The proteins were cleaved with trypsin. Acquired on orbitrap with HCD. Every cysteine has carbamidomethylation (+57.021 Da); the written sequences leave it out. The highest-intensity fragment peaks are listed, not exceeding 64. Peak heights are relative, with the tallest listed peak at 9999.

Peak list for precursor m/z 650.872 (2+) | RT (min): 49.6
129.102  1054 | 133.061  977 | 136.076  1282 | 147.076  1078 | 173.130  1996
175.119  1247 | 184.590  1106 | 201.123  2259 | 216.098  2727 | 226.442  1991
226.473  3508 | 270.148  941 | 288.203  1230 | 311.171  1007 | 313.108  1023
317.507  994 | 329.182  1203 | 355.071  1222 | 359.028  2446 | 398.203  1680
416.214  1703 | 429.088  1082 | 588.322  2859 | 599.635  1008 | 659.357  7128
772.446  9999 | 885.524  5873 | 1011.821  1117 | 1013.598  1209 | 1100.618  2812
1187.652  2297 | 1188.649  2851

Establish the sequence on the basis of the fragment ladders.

In neutral form, the 2+ precursor at m/z 650.872 has a mass of 1299.729 Da.

The y series is read from the C-terminus and starts from water plus a proton (19.018):
y1 175.119: +156.101 = R
y2 288.203: +113.084 = L/I
y4 588.322: +300.119 = a gap (could be H + Y, or N + W, in either order)
y5 659.357: +71.035 = A
y6 772.446: +113.089 = L/I
y7 885.524: +113.078 = L/I
y9 1100.618: +215.094 = a gap (could be N + T, or Q + S, in either order)
y10 1187.652: +87.034 = S
Interval from the last y ion to the full peptide (MH+): 113.08 = L/I

b series | from N-terminus | start H+ (1.007):
b2 201.123: +200.116 = a gap (could be L/I + S, or T + V, in either order)
b4 416.214: +215.091 = a gap (could be N + T, or Q + S, in either order)

So far the sequence reads LS(215.091 Da)LLA(300.119 Da)LR, with masses in place of the unread parts. L = Leu or Ile.

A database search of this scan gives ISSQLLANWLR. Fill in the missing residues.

215.091 Da is SQ, whose residues add up to 215.091.
300.119 Da is NW, whose residues add up to 300.122.
Whole peptide: calculated 1299.730 Da, measured 1299.729.

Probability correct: 99%
Annotation:
772.446 → y(6)
659.357 → y(5)
885.524 → y(7)
588.322 → y(4)
1188.649 → y(10) isotope
1100.618 → y(9)
216.098 → int(SQ)
1187.652 → y(10)
201.123 → b(2)
173.130 → a(2)
416.214 → b(4)
398.203 → b(4)-H2O
175.119 → y(1)
288.203 → y(2)
329.182 → int(SQL)
311.171 → int(SQL-H2O)
270.148 → b(3)-H2O